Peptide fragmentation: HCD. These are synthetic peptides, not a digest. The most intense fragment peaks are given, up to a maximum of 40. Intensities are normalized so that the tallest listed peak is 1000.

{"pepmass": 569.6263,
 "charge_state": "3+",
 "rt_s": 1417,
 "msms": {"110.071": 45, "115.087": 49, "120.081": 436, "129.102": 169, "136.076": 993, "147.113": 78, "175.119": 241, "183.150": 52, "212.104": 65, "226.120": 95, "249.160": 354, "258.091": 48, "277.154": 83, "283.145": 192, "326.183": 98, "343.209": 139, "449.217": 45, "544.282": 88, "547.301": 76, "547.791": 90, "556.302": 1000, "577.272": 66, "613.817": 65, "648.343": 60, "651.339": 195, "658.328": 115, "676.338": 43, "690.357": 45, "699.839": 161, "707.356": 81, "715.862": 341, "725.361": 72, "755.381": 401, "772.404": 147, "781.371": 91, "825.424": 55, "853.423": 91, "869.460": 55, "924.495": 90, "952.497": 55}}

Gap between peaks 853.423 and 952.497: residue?
Gap: 99.074 | Match: valine (V) | Residue mass: 99.068

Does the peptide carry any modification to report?
No.

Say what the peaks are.
y1 175.119 | y3 343.209 | y5 544.282 | y6 658.328 | y7 755.381 | y11^2 651.339 | y12^2 715.862 | y13^2 772.404 | b2 277.154 | b5 725.361 | b6 853.423 | b7 952.497 | y3-17 326.183 | b5-18 707.356 | a2 249.160 | a6 825.424 | a7 924.495 | int. PN 212.104 | int. EYR 449.217 | int. YRQV 547.301 | int. EYRQ 577.272 | immonium Y 136.076

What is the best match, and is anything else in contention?
YLEYRQVPNSNPAR (prob. 0.99)

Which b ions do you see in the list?
b2, b5, b6 and b7.

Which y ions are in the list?
y1, y3, y5, y6, y7, y11, y12 and y13.

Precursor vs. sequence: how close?
Calculated m/z: 569.6251; error: +2.0 ppm.

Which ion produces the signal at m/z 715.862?
The ion y12^2 accounts for m/z 715.862: the last 12 residues (EYRQVPNSNPAR), charge 2+.